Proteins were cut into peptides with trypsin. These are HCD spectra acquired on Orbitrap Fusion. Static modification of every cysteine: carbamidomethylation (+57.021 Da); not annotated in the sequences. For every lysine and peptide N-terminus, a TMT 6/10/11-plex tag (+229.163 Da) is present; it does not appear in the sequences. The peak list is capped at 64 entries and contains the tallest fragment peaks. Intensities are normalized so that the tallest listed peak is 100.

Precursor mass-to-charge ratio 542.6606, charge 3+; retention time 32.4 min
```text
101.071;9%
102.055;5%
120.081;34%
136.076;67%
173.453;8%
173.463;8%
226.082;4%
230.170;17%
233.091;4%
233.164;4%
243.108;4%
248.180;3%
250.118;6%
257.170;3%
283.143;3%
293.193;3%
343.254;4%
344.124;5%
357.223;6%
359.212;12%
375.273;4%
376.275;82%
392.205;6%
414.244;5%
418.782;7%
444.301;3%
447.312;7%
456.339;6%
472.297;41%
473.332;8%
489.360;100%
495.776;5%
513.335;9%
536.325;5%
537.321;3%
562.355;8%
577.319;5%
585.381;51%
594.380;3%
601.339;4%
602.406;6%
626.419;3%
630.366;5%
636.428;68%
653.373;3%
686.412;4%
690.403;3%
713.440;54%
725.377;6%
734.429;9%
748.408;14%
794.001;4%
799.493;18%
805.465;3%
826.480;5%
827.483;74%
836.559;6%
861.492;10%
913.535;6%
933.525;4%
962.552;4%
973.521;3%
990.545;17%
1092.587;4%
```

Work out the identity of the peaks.
y1 +K	376.275
y2 +L	489.360
y3 +F	636.428
y4 +Y	799.493
y5 +N	913.535
b1 +E	359.212
b2 +I	472.297
b3 +L	585.381
b4 +Q	713.440
b5 +N	827.483
b6 +Y	990.545
b6-17	973.521
a2	444.301
a6	962.552
QN internal	243.108
imm. Q	101.071
imm. E	102.055
imm. F	120.081
imm. Y	136.076
tag ion	230.170

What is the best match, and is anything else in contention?
- EILQNYFLK: near certain

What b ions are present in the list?
b1, b2, b3, b4, b5 and b6.